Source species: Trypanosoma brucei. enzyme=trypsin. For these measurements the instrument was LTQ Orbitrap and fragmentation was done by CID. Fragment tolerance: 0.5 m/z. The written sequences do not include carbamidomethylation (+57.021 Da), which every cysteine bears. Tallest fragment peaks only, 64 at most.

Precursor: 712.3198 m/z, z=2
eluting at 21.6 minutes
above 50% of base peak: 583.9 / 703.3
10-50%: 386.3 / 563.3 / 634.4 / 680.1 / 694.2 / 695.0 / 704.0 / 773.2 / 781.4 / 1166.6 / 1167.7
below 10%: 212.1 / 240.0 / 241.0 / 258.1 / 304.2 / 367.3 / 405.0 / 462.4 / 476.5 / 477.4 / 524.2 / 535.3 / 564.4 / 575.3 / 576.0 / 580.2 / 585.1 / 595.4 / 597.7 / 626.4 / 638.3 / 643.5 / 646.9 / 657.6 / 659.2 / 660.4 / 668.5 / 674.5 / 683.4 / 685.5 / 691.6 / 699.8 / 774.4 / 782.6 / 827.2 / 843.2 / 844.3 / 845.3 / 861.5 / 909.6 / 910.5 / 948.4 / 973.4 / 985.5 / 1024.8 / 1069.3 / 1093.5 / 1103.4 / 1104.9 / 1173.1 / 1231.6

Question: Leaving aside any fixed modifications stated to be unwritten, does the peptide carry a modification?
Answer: None to report.

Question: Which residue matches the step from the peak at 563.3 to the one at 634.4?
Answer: The interval measures 71.1 and matches alanine (A), residue mass 71.0.

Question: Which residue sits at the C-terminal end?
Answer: Arginine (R).

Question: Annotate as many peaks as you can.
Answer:
240.0 → b_2-H2O
258.1 → b_2
304.2 → y_2
476.5 → y_4
535.3 → y_9++
563.3 → y_5
564.4 → y_5 iso1
583.9 → y_10++
634.4 → y_6
643.5 → b_5
703.3 → p-H2O++
773.2 → b_6-NH3
774.4 → b_6-NH3 iso1
781.4 → y_7
782.6 → y_7 iso1
844.3 → b_7-NH3
845.3 → b_7-NH3 iso1
861.5 → b_7
909.6 → y_8
910.5 → y_8 iso1
948.4 → b_8
1103.4 → b_10-NH3
1166.6 → y_10
1167.7 → y_10 iso1
1231.6 → b_11-H2O

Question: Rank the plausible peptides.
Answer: QEPCQFASATER (prob. 0.99)

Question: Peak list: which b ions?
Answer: b2, b5, b7 and b8.

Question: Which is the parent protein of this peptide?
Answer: Aminopeptidase (Tb03.48K5.390, Q582Q6), residues 470 to 481.

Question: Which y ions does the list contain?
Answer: y2, y4, y5, y6, y7, y8, y9 and y10.

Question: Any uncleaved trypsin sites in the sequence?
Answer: None.